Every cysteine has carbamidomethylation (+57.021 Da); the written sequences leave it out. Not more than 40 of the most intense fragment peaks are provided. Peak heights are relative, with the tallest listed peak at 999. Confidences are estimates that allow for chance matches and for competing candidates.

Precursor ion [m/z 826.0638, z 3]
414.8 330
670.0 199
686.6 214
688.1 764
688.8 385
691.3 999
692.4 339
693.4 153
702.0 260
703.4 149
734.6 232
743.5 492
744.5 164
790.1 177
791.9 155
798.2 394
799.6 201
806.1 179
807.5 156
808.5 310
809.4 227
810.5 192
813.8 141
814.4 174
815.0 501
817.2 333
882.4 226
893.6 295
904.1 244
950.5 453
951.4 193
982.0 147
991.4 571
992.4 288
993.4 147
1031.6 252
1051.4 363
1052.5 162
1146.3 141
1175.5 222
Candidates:
- NANDVRPDFTQNLYHGCISVR (strong, 90%)
Modified residues: only the fixed ones | Precursor error: -0.7 ppm | Share of listed intensity explained: 48% | Cleavages seen: 8 of 20 | Precursor neutral mass: 2475.170 Da | Stretches of unproven order: N1-A2, N3-D4, P7-D8, F9-L13, G16-R21
Assignments: y6 at 691.3, y17³⁺ at 688.1, y8 at 991.4, b13²⁺ at 743.5, y13²⁺ at 798.2, y6 iso1 at 692.4, y7²⁺ at 414.8, b15²⁺ at 893.6, y8 iso1 at 992.4, y17²⁺ at 1031.6, y15²⁺ at 904.1, b8 at 882.4, y16²⁺ at 982.0, y19²⁺ at 1146.3

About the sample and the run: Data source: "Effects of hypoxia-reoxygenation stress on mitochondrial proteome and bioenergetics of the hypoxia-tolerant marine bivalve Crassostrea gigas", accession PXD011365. Sample origin: Magallana gigas. Conditions of this sample: material: gill mitochondria; extract: phosphoprotein-enriched mitochondrial proteins. Proteins were proteolysed with trypsin. Low-resolution MS/MS; allow 0.5 m/z on fragment masses.